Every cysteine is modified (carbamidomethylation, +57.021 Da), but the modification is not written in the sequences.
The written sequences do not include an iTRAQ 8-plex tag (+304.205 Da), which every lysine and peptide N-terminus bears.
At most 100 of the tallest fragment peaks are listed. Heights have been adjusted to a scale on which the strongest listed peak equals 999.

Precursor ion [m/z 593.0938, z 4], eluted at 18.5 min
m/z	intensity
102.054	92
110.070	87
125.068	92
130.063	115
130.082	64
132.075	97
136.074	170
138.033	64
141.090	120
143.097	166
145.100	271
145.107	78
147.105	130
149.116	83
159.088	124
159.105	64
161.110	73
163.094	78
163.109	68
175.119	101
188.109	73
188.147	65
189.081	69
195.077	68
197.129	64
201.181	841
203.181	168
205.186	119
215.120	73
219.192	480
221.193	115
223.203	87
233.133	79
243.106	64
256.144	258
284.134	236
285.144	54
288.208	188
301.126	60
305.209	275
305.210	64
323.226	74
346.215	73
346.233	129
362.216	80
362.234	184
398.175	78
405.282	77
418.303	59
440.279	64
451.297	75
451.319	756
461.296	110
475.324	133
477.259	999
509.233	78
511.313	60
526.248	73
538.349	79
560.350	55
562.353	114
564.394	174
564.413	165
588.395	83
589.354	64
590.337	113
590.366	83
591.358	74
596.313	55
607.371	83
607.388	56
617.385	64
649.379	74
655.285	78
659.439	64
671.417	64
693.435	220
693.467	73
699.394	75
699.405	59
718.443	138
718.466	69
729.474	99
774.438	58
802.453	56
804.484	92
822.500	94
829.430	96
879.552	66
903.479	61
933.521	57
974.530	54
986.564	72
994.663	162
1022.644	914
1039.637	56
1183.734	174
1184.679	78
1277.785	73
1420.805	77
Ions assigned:
- 451.319: y1
- 564.394: y2
- 693.435: y3
- 822.500: y4
- 362.234: b1
- 477.259: b2
- 590.337: b3
- 1022.644: b4
- 560.350: b5 2+
- 774.438: b8 2+
- 903.479: b10 2+
- 804.484: y4-H2O
- 933.521: y5-NH3
- 562.353: a3
- 655.285: internal-PWNQE
- 102.054: imm. E
- 305.210: intact tag
Peptide matches:
1) GDIKPWNQEELK (confidence 99%)
PTMs: only the fixed ones | Formula: C86[13C]21H173N26[15N]3O30 | Calculated mass: 2368.3519 Da | Mass error: -2.4 ppm | Share of listed intensity explained: 31% | Backbone bonds with an ion: 9 of 11 | Protein match: Purple acid phosphatase (Ahy_A03g010283, A0A445DM56) | Residues: 291-302 | Residues whose order the peaks leave open: W6-Q8

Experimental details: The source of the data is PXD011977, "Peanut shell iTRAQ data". The material is from Arachis hypogaea. Sample conditions: run type: fraction series; material: shell; extract: high-pH reversed-phase peptide fraction; itraq channels: mixed treatment conditions. Enzyme: trypsin. MS instrument: TripleTOF 5600.